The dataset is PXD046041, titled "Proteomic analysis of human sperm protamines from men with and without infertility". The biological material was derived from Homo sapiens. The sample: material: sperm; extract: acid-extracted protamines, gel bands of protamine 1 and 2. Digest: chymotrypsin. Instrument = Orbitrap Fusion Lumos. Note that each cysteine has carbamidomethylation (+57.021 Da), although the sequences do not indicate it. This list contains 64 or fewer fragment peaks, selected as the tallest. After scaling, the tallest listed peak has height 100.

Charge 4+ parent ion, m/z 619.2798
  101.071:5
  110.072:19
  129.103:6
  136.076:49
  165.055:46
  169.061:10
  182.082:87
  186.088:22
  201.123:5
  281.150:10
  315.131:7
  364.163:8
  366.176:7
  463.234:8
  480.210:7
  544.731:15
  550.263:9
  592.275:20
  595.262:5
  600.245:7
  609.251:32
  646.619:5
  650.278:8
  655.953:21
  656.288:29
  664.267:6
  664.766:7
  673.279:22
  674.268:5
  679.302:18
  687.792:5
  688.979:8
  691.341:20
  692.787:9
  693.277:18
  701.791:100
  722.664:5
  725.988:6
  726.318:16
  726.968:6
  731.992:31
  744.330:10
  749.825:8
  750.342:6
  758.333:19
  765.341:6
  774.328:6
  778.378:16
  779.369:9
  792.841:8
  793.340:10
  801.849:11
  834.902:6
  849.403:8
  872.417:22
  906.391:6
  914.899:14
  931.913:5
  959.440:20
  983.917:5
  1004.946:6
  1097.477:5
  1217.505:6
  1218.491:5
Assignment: GQEQGHHGQEEQGLSPEHVEVY
Assignment confidence: 99%
Molecular formula: C104H152N32O39
Bonds covered: 15 of 21
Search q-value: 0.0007
Protein: Protamine-2 (PRM2, P04554)
Observed mass: 2473.090 Da
Cleavage: one end was not made by the enzyme
Residues the ladder does not order: G1-Q2, Q4-H7, G8-Q9, P16-E17
Identified fragments:
m/z 701.791: b13++
m/z 182.082: y1+
m/z 136.076: Y immonium
m/z 609.251: b11++
m/z 731.992: b20+++
m/z 656.288: b18+++ isotope
m/z 673.279: b12++
m/z 186.088: b2+
m/z 872.417: y7+
m/z 655.953: b18+++
m/z 959.440: y8+
m/z 691.341: internal-PEHVEV
m/z 592.275: internal-PEHVE
m/z 110.072: H immonium
m/z 758.333: b14++
m/z 693.277: b13-NH3++
m/z 544.731: b10++
m/z 914.899: b17++
m/z 801.849: b15++
m/z 793.340: b15-NH3++
m/z 169.061: b2-NH3+
m/z 281.150: y2+
m/z 692.787: b13-H2O++
m/z 463.234: internal-PEHV
m/z 792.841: b15-H2O++
m/z 688.979: b19+++
m/z 749.825: b14-NH3++
m/z 364.163: internal-PEH
m/z 315.131: b3+
m/z 600.245: b11-H2O++
m/z 480.210: b9++
m/z 366.176: internal-EHV
m/z 664.766: b12-NH3++
m/z 1217.505: b11+
m/z 774.328: b7+
m/z 906.391: b17-NH3++
m/z 1097.477: b20++
m/z 101.071: Q immonium
m/z 201.123: internal-LS